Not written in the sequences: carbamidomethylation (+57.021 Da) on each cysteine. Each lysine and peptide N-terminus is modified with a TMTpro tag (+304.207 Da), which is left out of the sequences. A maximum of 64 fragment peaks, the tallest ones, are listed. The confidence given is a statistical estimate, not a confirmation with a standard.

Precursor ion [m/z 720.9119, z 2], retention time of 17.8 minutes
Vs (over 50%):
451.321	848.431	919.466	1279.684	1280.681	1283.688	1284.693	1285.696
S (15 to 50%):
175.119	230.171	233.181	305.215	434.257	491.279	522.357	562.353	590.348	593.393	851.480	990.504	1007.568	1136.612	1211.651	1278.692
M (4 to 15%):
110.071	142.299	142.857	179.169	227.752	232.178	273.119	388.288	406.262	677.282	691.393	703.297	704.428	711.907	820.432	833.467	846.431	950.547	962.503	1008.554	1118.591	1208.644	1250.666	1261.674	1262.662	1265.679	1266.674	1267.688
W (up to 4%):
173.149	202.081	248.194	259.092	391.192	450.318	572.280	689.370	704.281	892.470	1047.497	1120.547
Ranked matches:
1. EGVEEAAK (99%)
Mods: only the fixed ones; Precursor mass error: -1.7 ppm; Share of listed intensity explained: 47%; Bonds covered: 6 of 7; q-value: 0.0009; Protein's organism: Homo sapiens; Order not shown by the fragments: none
Interpreted peaks:
  451.321 y1 +K
  522.357 y2 +A
  593.393 y3 +A
  851.480 y5 +EE
  950.547 y6 +V
  1007.568 y7 +G
  434.257 b1 +E
  491.279 b2 +G
  590.348 b3 +V
  848.431 b5 +EE
  919.466 b6 +A
  990.504 b7 +A
  704.428 y4-H2O
  833.467 y5-H2O
  406.262 a1
  562.353 a3
  820.432 a5
  711.907 parent-H2O 2+
  259.092 EE internal
  305.215 whole tag

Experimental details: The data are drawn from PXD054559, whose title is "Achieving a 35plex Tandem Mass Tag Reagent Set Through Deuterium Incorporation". Sample species: Homo sapiens. Recorded for this sample: material: cells. For digestion, trypsin was used. Fragmented by HCD.